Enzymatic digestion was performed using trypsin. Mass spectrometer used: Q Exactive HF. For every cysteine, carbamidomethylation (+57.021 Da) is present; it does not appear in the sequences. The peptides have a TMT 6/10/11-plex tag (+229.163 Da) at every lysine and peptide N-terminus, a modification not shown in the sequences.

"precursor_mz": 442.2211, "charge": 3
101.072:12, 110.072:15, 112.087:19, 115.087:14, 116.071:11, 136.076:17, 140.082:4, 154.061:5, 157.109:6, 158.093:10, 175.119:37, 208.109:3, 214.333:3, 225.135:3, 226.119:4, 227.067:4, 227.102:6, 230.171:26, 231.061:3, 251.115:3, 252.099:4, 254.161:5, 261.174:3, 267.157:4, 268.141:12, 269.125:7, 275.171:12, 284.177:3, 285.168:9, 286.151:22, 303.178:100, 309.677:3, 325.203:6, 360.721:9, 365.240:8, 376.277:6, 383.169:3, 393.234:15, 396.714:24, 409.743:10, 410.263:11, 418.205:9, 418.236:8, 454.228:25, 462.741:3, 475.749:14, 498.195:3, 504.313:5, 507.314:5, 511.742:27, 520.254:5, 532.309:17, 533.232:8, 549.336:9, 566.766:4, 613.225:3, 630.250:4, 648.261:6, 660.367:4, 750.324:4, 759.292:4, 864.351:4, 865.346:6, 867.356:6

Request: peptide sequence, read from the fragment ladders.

In neutral form, the 3+ precursor at m/z 442.2211 has a mass of 1323.641 Da.

y ladder, read from the C-terminal end, beginning with water plus a proton (19.018):
y1 175.119: +156.101 = R
y2 303.178: +128.059 = Q
y3 418.205: +115.027 = D
y4 533.232: +115.027 = D
y5 648.261: +115.029 = D
Beyond the last y ion, up to the whole peptide (MH+): 676.39 = unidentified residues

b series, read from the N-terminus, beginning at a proton (1.007):
b1 393.234: +392.227 = Y with the terminal +229.16
b2 549.336: +156.102 = R

Between the cleavages of b 549.336 and y 648.261, by the precursor mass: 128.06 = Q

The peptide assignment is YRQDDDQR, for which the calculated mass is 1323.637 Da.

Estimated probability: 99%
Annotation: 303.178 -> y2 | 175.119 -> y1 | 511.742 -> b6²⁺ | 230.171 -> whole tag | 454.228 -> b5²⁺ | 396.714 -> b4²⁺ | 286.151 -> y2-NH3 | 112.087 -> Imm-R-NH3 | 136.076 -> Imm-Y | 532.309 -> b2-NH3 | 393.234 -> b1 | 275.171 -> b2²⁺ | 101.072 -> Imm-Q | 158.093 -> y1-NH3 | 285.168 -> y2-H2O | 418.205 -> y3 | 549.336 -> b2 | 365.240 -> a1 | 533.232 -> y4 | 648.261 -> y5 | 157.109 -> y1-H2O | 660.367 -> b3-NH3 | 566.766 -> b7-H2O²⁺ | 630.250 -> y5-H2O | 759.292 -> y6-NH3 | 231.061 -> internal DD